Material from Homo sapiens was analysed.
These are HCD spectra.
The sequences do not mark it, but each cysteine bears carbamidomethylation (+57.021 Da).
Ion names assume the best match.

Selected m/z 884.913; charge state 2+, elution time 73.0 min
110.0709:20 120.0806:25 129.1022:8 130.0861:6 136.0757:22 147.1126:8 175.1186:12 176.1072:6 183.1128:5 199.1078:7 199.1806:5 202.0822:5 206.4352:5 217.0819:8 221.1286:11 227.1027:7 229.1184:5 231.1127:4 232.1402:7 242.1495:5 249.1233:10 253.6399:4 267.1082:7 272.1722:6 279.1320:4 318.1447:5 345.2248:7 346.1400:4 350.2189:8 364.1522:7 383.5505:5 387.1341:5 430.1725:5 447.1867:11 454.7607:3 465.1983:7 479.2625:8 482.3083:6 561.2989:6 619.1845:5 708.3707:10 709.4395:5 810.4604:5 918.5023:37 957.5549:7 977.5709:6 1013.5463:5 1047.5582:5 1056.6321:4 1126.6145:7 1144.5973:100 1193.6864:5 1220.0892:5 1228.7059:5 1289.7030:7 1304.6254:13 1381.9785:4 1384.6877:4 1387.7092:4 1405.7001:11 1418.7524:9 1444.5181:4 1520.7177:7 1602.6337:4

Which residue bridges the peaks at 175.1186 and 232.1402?
The gap amounts to 57.0216; the matching residue is glycine (G) at residue mass 57.0215.

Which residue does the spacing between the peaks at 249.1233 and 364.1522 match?
Here the gap is 115.0289, a match for aspartate (D) with its residue mass of 115.0269.

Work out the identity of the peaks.
  120.0806 F immonium
  175.1186 y1+
  199.1078 int(PE-CO)
  217.0819 int(TD)
  221.1286 a2+
  227.1027 int(PE)
  231.1127 b2-H2O+
  232.1402 y2+
  249.1233 b2+
  345.2248 y3+
  346.1400 b3-H2O+
  364.1522 b3+
  387.1341 int(CPE)
  447.1867 b4-H2O+
  465.1983 b4+
  561.2989 y5+
  708.3707 y6+
  918.5023 y8+
  1047.5582 y9+
  1144.5973 y10+
  1304.6254 y11+
  1520.7177 y13+

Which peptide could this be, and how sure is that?
FTDTCPEPLFSELGR [very high, 99%]

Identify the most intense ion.
Assignment for m/z 1144.5973: y10+, i.e. the last 10 residues (PEPLFSELGR), charge 1+.